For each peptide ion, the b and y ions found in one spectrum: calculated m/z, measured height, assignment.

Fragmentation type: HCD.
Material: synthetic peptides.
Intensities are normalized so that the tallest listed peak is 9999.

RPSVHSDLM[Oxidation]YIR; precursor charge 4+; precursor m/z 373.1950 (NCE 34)
- x:175.119 | i:1999 | assignment:y1
- x:254.161 | i:400 | assignment:b2
- x:288.203 | i:1899 | assignment:y2
- x:289.164 | i:1500 | assignment:b5++
- x:332.680 | i:700 | assignment:b6++
- x:341.193 | i:1000 | assignment:b3
- x:390.193 | i:9999 | assignment:b7++
- x:440.262 | i:1899 | assignment:b4
- x:446.735 | i:800 | assignment:b8++
- x:451.266 | i:3300 | assignment:y3
- x:577.320 | i:300 | assignment:b5
- x:779.379 | i:700 | assignment:b7

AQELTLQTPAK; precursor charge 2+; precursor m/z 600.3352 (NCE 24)
- x:147.113 | i:300 | assignment:y1
- x:200.103 | i:8900 | assignment:b2
- x:315.203 | i:2199 | assignment:y3
- x:329.146 | i:4799 | assignment:b3
- x:416.250 | i:2099 | assignment:y4
- x:442.230 | i:1400 | assignment:b4
- x:500.787 | i:200 | assignment:y9++
- x:543.277 | i:700 | assignment:b5
- x:544.309 | i:1899 | assignment:y5
- x:564.817 | i:600 | assignment:y10++
- x:656.361 | i:300 | assignment:b6
- x:657.393 | i:2800 | assignment:y6
- x:758.441 | i:6498 | assignment:y7
- x:784.420 | i:300 | assignment:b7
- x:871.525 | i:4599 | assignment:y8
- x:885.468 | i:400 | assignment:b8
- x:1000.567 | i:9999 | assignment:y9

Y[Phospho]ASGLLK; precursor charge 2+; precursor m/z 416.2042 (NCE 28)
- x:147.113 | i:3601 | assignment:y1
- x:260.197 | i:3601 | assignment:y2
- x:315.074 | i:1700 | assignment:b2
- x:373.281 | i:600 | assignment:y3
- x:402.106 | i:600 | assignment:b3
- x:430.302 | i:2099 | assignment:y4
- x:459.128 | i:300 | assignment:b4
- x:517.334 | i:9999 | assignment:y5
- x:572.212 | i:400 | assignment:b5
- x:588.372 | i:4399 | assignment:y6

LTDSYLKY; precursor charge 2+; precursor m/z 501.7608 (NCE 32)
- x:182.081 | i:8500 | assignment:y1
- x:215.139 | i:4499 | assignment:b2
- x:310.176 | i:9999 | assignment:y2
- x:330.166 | i:600 | assignment:b3
- x:417.198 | i:400 | assignment:b4
- x:423.260 | i:3000 | assignment:y3
- x:580.261 | i:2300 | assignment:b5
- x:586.324 | i:900 | assignment:y4
- x:673.356 | i:3200 | assignment:y5
- x:788.383 | i:6699 | assignment:y6
- x:889.430 | i:7499 | assignment:y7

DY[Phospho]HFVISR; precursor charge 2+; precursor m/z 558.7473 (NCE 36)
- x:175.119 | i:1899 | assignment:y1
- x:262.151 | i:1999 | assignment:y2
- x:359.064 | i:200 | assignment:b2
- x:375.235 | i:3000 | assignment:y3
- x:379.719 | i:4799 | assignment:y6++
- x:474.303 | i:6098 | assignment:y4
- x:496.123 | i:3701 | assignment:b3
- x:501.234 | i:1300 | assignment:y7++
- x:621.372 | i:9999 | assignment:y5
- x:643.191 | i:1600 | assignment:b4
- x:742.260 | i:1000 | assignment:b5
- x:758.431 | i:1800 | assignment:y6
- x:855.344 | i:200 | assignment:b6